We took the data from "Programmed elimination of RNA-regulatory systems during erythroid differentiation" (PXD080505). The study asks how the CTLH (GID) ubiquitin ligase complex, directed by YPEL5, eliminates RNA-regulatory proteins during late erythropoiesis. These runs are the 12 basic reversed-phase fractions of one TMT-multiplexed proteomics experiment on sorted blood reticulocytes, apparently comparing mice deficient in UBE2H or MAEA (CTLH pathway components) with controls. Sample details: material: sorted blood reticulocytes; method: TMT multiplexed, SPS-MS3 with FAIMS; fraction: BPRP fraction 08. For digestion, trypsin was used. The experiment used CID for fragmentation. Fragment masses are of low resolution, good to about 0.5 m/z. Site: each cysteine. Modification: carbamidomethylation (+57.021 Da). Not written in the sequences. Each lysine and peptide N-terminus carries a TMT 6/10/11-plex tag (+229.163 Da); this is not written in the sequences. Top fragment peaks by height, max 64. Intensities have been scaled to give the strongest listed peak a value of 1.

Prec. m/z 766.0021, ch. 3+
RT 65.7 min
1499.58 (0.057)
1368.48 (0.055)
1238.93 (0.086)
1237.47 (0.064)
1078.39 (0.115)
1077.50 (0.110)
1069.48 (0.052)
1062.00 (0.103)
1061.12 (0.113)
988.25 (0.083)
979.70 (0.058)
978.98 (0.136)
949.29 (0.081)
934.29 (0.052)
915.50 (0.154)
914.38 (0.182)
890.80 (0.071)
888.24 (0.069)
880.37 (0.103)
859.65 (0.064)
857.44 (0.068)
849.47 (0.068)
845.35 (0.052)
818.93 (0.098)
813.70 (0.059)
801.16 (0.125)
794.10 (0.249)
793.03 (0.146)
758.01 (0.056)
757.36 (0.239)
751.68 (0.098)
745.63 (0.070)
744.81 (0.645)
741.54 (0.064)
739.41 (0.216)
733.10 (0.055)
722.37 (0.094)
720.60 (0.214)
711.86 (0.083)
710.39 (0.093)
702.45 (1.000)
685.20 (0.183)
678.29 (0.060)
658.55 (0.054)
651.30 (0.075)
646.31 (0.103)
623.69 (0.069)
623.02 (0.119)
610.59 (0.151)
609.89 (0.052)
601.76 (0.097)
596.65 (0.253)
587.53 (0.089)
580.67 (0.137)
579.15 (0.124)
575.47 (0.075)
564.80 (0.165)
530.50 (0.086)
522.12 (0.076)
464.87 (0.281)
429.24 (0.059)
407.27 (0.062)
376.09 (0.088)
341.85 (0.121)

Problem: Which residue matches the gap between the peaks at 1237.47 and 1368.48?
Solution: The two peaks differ by 131.01; this matches methionine (M), residue mass 131.04.

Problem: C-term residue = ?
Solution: Residue: arginine (R).

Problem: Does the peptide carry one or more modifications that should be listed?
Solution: Yes; oxidation on M11.

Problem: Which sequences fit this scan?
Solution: VTHDMDMCYGM[Oxidation]MGSLFR - 95%

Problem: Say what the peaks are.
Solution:
| m/z | ion |
|---|---|
| 464.87 | b6^2 |
| 794.10 | b11^2 |
| 720.60 | b10^2 |
| 685.20 | y11^2 |
| 914.38 | y8 |
| 978.98 | b15-H2O^2 |
| 579.15 | y5 |
| 341.85 | b4^2 |
| 623.02 | y15^3 |
| 1077.50 | y9 |
| 710.39 | y6 |
| 530.50 | b7^2 or y9-H2O^2 |
| 988.25 | b15^2 |
| 522.12 | y4 |
| 857.44 | y7 |
| 859.65 | b12^2 |
| 1237.47 | y10 |
| 407.27 | b5^2 |
| 429.24 | y7^2 |
| 1368.48 | y11 |

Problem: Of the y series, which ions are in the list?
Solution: y4, y5, y6, y7, y8, y9, y10, y11 and y15.